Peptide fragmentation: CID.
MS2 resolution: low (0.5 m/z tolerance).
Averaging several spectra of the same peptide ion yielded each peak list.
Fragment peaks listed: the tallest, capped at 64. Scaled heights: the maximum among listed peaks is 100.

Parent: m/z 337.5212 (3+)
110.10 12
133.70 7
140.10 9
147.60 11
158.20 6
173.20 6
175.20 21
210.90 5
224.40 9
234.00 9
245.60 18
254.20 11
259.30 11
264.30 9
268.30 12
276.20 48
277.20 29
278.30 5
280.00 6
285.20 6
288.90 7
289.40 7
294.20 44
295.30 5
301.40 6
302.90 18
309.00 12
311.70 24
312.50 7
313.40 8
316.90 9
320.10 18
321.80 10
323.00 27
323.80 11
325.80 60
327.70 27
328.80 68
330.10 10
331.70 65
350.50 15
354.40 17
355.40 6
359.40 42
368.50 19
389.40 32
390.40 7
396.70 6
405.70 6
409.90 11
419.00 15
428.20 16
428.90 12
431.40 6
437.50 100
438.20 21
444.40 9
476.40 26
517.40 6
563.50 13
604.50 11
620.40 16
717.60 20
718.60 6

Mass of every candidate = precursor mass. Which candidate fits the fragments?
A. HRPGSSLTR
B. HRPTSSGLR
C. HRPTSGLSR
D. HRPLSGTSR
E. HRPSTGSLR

Answer: A, HRPGSSLTR. Matches (b and y ions) = 16 for A, 9 for B, 8 for C, 10 for D and 8 for E.

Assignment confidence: 99%
Peak identities: 110.10: immonium H; 158.20: y1-NH3; 175.20: y1; 259.30: b5-H2O++ or y2-NH3; 268.30: b5++; 276.20: y2; 294.20: b2; 302.90: b6-H2O++; 311.70: b6++; 331.70: prec-H2O+++; 359.40: y7++; 368.50: b7++; 389.40: y3; 390.40: y3 13C; 409.90: b8-H2O++; 419.00: b8++; 437.50: y8++; 476.40: y4; 517.40: b5-H2O; 563.50: y5; 620.40: y6